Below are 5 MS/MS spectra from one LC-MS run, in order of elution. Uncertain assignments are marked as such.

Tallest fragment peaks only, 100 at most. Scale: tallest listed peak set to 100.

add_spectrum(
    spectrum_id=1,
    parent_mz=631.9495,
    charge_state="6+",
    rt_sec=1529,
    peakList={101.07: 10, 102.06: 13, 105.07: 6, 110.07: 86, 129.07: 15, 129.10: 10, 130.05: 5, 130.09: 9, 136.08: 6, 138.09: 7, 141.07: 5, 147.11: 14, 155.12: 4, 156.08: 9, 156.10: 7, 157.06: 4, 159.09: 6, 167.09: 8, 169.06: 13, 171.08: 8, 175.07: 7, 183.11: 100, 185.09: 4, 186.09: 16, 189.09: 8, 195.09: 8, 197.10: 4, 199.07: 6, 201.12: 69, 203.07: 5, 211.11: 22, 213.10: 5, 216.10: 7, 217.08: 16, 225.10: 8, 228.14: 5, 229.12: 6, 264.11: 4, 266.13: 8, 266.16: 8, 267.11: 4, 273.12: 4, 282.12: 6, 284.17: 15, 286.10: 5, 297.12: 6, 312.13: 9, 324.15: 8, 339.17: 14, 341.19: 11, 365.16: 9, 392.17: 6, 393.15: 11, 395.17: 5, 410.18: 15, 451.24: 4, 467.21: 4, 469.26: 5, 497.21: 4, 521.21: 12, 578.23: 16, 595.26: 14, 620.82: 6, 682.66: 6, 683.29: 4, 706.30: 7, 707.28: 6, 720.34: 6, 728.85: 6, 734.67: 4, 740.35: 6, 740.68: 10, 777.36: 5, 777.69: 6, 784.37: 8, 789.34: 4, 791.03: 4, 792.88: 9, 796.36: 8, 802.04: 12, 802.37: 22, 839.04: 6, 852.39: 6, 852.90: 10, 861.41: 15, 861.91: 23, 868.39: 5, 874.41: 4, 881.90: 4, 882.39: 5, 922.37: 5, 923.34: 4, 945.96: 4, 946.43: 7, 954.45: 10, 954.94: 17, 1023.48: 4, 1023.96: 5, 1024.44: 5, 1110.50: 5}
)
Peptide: EVQGSHQGQTDSQGQSSHWHQ[Deamidated]TDRQGQSSQQGHK
Estimated confidence: 40%
Competing matches: EVQGSHQGQ[Deamidated]TDSQGQSSHWHQTDRQGQSSQQGHK - 5%; EVQGSHQ[Deamidated]GQTDSQGQSSHWHQTDRQGQSSQQGHK - 5%; EVQGSHQGQTDSQ[Deamidated]GQSSHWHQTDRQGQSSQQGHK - 5%; none of these - 45%
Marked peaks (first sequence): 147.11 [y_1] | 284.17 [y_2] | 341.19 [y_3] | 469.26 [y_4] | 620.82 [y_11(2+)] | 728.85 [y_13(2+)] | 861.91 [y_15(2+)] | 954.94 [y_16(2+)] | 1023.48 [y_17(2+)] | 682.66 [y_17(3+)] | 1110.50 [y_19(2+)] | 740.68 [y_19(3+)] | 802.37 [y_21(3+)] | 229.12 [b_2] | 129.10 [y_1-18] | 130.09 [y_1-17] | 266.16 [y_2-18] | 882.39 [y_8-17] | 720.34 [y_13-17(2+)] | 784.37 [y_14-18(2+)] | 852.90 [y_15-18(2+)] | 946.43 [y_16-17(2+)] | 211.11 [b_2-18] | 339.17 [b_3-18] | 467.21 [b_9-18(2+)] | 683.29 [b_13-17(2+)] | 1023.96 [b_19-18(2+)] | 1024.44 [b_19-17(2+)] | 102.06 [a_1] | 201.12 [a_2] | 157.06 [internal SS-18] | 167.09 [internal GH-28] | 175.07 [internal SS] | 186.09 [internal QG] | 189.09 [internal TD-28] | 195.09 [internal GH] | 197.10 [internal SH-28] | 199.07 [internal TD-18] | 203.07 [internal DS] | 216.10 [internal SQ] | 217.08 [internal TD] | 225.10 [internal SH] | 228.14 [internal VQ] | 264.11 [internal GSH-18] | 266.13 [internal HQ] | 267.11 [internal HQ[Deamidated]] | 273.12 [internal QGS] | 282.12 [internal GSH] | 312.13 [internal SSH] | 324.15 [internal HW] | 410.18 [internal QGSH] | 101.07 [imm(Q)] | 110.07 [imm(H)] | 159.09 [imm(W)]

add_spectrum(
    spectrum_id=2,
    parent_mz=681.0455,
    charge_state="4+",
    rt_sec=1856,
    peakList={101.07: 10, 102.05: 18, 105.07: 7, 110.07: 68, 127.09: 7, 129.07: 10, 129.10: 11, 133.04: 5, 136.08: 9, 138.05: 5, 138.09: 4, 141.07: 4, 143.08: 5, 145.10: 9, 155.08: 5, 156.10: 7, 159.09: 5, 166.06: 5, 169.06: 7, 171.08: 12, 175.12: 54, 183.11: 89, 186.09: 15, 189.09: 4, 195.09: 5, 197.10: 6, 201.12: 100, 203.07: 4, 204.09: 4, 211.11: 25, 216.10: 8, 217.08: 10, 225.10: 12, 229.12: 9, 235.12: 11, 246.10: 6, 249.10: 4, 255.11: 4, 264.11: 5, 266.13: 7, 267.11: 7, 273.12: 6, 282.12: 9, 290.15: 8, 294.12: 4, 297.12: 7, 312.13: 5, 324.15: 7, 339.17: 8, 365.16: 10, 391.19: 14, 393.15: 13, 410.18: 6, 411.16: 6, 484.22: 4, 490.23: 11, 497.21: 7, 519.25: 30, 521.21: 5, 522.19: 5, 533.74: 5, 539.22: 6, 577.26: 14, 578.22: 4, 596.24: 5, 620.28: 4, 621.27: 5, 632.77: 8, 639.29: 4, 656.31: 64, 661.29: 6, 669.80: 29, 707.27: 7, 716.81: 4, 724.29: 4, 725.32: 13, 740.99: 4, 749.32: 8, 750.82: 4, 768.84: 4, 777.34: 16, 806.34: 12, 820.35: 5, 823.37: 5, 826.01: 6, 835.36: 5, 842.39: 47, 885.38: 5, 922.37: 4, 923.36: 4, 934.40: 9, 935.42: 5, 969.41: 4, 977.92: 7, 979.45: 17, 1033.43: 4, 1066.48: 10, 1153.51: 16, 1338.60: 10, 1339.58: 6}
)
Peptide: EVQGSHQ[Deamidated]GQTDSQGQSSHWHQTDR
Estimated confidence: 70%
Competing matches: EVQGSHQGQ[Deamidated]TDSQGQSSHWHQTDR - 15%; none of these - 15%
Protein: Repetin (Rptn, P97347)
Marked peaks (first sequence): 175.12 [y_1] | 290.15 [y_2] | 391.19 [y_3] | 519.25 [y_4] | 656.31 [y_5] | 842.39 [y_6] | 979.45 [y_7] | 490.23 [y_7(2+)] | 1066.48 [y_8] | 533.74 [y_8(2+)] | 1153.51 [y_9] | 577.26 [y_9(2+)] | 1338.60 [y_11] | 669.80 [y_11(2+)] | 777.34 [y_13(2+)] | 885.38 [y_15(2+)] | 977.92 [y_17(2+)] | 740.99 [y_19(3+)] | 229.12 [b_2] | 1033.43 [b_19(2+)] | 273.12 [y_2-17] | 639.29 [y_5-17] | 632.77 [y_10-17(2+)] | 661.29 [y_11-17(2+)] | 725.32 [y_12-17(2+)] | 768.84 [y_13-17(2+)] | 969.41 [y_17-17(2+)] | 211.11 [b_2-18] | 339.17 [b_3-18] | 620.28 [b_6-18] | 749.32 [b_7-18] | 806.34 [b_8-18] | 934.40 [b_9-18] | 102.05 [a_1] | 201.12 [a_2] | 186.09 [internal QG] | 189.09 [internal TD-28] | 197.10 [internal SH-28] | 203.07 [internal DS] | 216.10 [internal SQ] | 217.08 [internal TD] | 225.10 [internal SH] | 264.11 [internal GSH-18] | 266.13 [internal HQ] | 267.11 [internal HQ[Deamidated]] | 282.12 [internal GSH] | 294.12 [internal SSH-18] | 312.13 [internal SSH] | 324.15 [internal HW] | 410.18 [internal QGSH] | 411.16 [internal GSHQ[Deamidated]] | 101.07 [imm(Q)] | 110.07 [imm(H)] | 159.09 [imm(W)]

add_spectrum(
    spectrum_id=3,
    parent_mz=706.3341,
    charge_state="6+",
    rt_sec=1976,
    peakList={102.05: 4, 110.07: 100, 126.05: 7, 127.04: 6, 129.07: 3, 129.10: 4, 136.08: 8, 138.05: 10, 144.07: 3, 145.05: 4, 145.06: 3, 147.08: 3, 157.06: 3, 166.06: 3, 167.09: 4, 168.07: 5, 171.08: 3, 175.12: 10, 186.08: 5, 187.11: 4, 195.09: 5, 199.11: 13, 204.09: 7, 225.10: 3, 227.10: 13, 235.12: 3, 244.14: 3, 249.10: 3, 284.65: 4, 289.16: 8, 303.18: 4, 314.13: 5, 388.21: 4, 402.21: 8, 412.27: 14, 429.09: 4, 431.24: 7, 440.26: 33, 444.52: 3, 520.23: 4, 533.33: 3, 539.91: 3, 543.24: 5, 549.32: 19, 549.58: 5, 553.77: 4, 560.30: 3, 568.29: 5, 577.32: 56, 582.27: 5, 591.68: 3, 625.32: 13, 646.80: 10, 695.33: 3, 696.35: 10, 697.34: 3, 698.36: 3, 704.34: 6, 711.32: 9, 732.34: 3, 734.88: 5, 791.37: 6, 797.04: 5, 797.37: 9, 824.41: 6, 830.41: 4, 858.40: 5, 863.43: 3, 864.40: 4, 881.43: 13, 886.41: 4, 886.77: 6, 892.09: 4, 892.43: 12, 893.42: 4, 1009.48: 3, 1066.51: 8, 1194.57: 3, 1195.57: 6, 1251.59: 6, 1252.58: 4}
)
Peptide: RSPVHPESSEGEEHSVVPQRHSGSGHGHGEGQGQAGHQQR
Estimated confidence: 85%
Competing matches: none of these - 15%
Modified residues: none | Monoisotopic mass: 4231.9377 Da | Residues the ladder does not order: R1-S2, P3-V4, P6-E7, S8-E10, P18-G23, S24-G27
Marked peaks: 175.12 [y_1] | 303.18 [y_2] | 431.24 [y_3] | 568.29 [y_4] | 284.65 [y_4(2+)] | 625.32 [y_5] | 696.35 [y_6] | 824.41 [y_7] | 881.43 [y_8] | 1009.48 [y_9] | 1066.51 [y_10] | 1195.57 [y_11] | 1252.58 [y_12] | 695.33 [y_13(2+)] | 864.40 [y_17(2+)] | 797.37 [y_23(3+)] | 863.43 [y_25(3+)] | 892.43 [y_26(3+)] | 244.14 [b_2] | 440.26 [b_4] | 577.32 [b_5] | 289.16 [b_5(2+)] | 402.21 [b_7(2+)] | 553.77 [b_10(2+)] | 582.27 [b_11(2+)] | 646.80 [b_12(2+)] | 711.32 [b_13(2+)] | 520.23 [b_14(3+)] | 560.30 [b_5-17] | 412.27 [a_4] | 549.32 [a_5] | 129.07 [internal AG] | 145.06 [internal SG] | 167.09 [internal GH-28] | 187.11 [internal SV] | 195.09 [internal GH] | 199.11 [internal PE-28] | 225.10 [internal HS] | 227.10 [internal PE] | 235.12 [internal HP] | 314.13 [internal PES] | 102.05 [imm(E)] | 110.07 [imm(H)]

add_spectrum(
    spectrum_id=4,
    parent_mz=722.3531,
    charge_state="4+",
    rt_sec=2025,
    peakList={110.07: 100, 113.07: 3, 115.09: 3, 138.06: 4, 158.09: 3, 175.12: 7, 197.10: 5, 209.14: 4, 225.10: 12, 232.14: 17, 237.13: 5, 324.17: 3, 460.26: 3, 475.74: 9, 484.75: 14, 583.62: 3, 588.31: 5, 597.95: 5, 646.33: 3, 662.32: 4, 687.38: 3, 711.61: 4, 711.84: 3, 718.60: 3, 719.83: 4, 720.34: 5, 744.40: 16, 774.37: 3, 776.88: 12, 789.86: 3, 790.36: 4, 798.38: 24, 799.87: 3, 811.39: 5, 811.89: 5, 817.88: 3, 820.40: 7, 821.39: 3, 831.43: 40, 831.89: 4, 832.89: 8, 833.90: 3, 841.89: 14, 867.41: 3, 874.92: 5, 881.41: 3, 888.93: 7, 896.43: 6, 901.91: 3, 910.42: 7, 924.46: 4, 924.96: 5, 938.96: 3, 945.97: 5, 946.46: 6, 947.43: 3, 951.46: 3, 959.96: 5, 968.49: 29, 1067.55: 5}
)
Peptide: RDRPRQPSPSQ[Deamidated]SSDSHVHSGVQVEGR
Estimated confidence: 60%
Competing matches: RDRPRQ[Deamidated]PSPSQSSDSHVHSGVQVEGR - 30%
Protein: Truncated profilaggrin/filaggrin flaky tail mutant form (Flg, C1KG51)
Marked peaks (first sequence): 175.12 [y_1] | 232.14 [y_2] | 460.26 [y_4] | 588.31 [y_5] | 687.38 [y_6] | 744.40 [y_7] | 831.43 [y_8] | 968.49 [y_9] | 484.75 [y_9(2+)] | 1067.55 [y_10] | 646.33 [y_12(2+)] | 947.43 [y_18(2+)] | 820.40 [y_23(3+)] | 798.38 [b_14(2+)] | 841.89 [b_15(2+)] | 910.42 [b_16(2+)] | 959.96 [b_17(2+)] | 158.09 [y_1-17] | 951.46 [y_9-17] | 475.74 [y_9-18(2+)] | 789.86 [b_14-17(2+)] | 832.89 [b_15-18(2+)] | 901.91 [b_16-17(2+)] | 197.10 [internal SH-28] | 209.14 [internal HV-28] | 225.10 [internal SH] | 237.13 [internal HV] | 324.17 [internal SHV] | 110.07 [imm(H)] | 790.36 [b_14-17(2+)+i]

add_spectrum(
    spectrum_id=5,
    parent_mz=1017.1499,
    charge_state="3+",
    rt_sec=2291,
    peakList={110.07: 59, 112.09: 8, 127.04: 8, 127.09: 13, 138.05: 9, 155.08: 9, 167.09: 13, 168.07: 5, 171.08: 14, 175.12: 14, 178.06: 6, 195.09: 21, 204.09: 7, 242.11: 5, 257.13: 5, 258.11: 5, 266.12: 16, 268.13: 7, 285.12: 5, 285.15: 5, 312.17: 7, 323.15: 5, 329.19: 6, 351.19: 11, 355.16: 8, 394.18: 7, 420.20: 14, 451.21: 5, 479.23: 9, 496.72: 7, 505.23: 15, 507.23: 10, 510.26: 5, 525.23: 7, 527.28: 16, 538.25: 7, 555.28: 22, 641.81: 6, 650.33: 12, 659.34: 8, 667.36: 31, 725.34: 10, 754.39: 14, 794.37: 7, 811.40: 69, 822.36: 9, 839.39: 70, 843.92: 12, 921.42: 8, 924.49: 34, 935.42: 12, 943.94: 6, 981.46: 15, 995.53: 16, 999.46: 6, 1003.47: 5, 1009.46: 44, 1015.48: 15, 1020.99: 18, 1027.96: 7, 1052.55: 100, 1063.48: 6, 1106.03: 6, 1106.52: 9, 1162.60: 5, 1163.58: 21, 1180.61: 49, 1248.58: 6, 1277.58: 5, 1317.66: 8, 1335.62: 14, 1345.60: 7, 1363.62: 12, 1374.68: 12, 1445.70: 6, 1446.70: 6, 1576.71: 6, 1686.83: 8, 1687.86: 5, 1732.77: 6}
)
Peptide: GHRGFP[Oxidation]GNP[Oxidation]GPP[Oxidation]GSP[Oxidation]GAAGHQGAIGSP[Oxidation]GPAGPR
Estimated confidence: 60%
Competing matches: none of these - 40%
Marked peaks: 175.12 [y_1] | 329.19 [y_3] | 667.36 [y_7] | 754.39 [y_8] | 811.40 [y_9] | 924.49 [y_10] | 995.53 [y_11] | 1052.55 [y_12] | 1180.61 [y_13] | 1317.66 [y_14] | 659.34 [y_14(2+)] | 1374.68 [y_15] | 1686.83 [y_19] | 843.92 [y_19(2+)] | 1020.99 [y_23(2+)] | 1106.03 [y_25(2+)] | 195.09 [b_2] | 351.19 [b_3] | 555.28 [b_5] | 725.34 [b_7] | 839.39 [b_8] | 420.20 [b_8(2+)] | 1009.46 [b_10] | 505.23 [b_10(2+)] | 1106.52 [b_11] | 1363.62 [b_14] | 1732.77 [b_19] | 935.42 [b_20(2+)] | 999.46 [b_21(2+)] | 1027.96 [b_22(2+)] | 1063.48 [b_23(2+)] | 1248.58 [b_27(2+)] | 312.17 [y_3-17] | 794.37 [y_9-17] | 1162.60 [y_13-18] | 1163.58 [y_13-17] | 538.25 [b_5-17] | 650.33 [b_6-18] | 822.36 [b_8-17] | 496.72 [b_10-17(2+)] | 1345.60 [b_14-18] | 167.09 [a_2] | 527.28 [a_5] | 981.46 [a_10] | 1335.62 [a_14] | 171.08 [internal P[Oxidation]G] | 242.11 [internal P[Oxidation]GA] | 257.13 [internal QGA] | 258.11 [internal P[Oxidation]GS] | 266.12 [internal HQ] | 268.13 [internal P[Oxidation]GP] | 285.12 [internal P[Oxidation]GN] | 323.15 [internal GHQ] | 355.16 [internal PP[Oxidation]GS] | 394.18 [internal AGHQ] | 525.23 [internal P[Oxidation]GPP[Oxidation]GS] | 110.07 [imm(H)] | 112.09 [imm(R-17)]

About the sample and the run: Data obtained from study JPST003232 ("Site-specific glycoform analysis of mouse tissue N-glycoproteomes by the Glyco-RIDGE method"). Sample source (organism): Mus musculus. The study maps site-specific N-glycoforms across six mouse tissues (kidney, liver, pancreas, spleen, stomach, testis) to compare glycan heterogeneity between tissues. It uses an MS1-based glycopeptide detection method (Glyco-RIDGE). Glycopeptides were desialylated and some were fractionated on reversed-phase (ODS) before LC-MS. Protein cleavage by trypsin. Acquisition was done on LTQ Orbitrap Velos.